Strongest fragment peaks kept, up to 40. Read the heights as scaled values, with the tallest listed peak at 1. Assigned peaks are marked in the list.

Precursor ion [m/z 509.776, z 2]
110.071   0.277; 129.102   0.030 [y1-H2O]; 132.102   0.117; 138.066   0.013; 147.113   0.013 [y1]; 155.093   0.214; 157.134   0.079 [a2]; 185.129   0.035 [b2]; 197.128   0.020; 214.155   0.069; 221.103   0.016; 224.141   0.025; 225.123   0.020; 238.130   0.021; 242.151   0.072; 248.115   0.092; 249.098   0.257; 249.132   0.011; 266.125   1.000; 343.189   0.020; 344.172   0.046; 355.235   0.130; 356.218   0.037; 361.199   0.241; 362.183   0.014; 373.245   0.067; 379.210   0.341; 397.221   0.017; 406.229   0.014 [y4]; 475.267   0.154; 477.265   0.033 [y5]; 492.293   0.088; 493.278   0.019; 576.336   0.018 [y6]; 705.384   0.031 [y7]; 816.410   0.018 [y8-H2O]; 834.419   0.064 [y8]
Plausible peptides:
#1 ALEEVAGTTK (probable, 90%)
PTMs: none; Elemental formula: C43H75N11O17; Monoisotopic mass: 1017.5342 Da; Explained intensity: 9%; Bond coverage: 6 of 9; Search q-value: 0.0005; Protein: Angiotensin-converting enzyme (ace2, E7F9E5)

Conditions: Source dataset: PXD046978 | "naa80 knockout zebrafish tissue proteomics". Sample origin: Danio rerio. The peptides result from digestion with trypsin. Fragmentation by HCD; spectra measured on Orbitrap Exploris 480.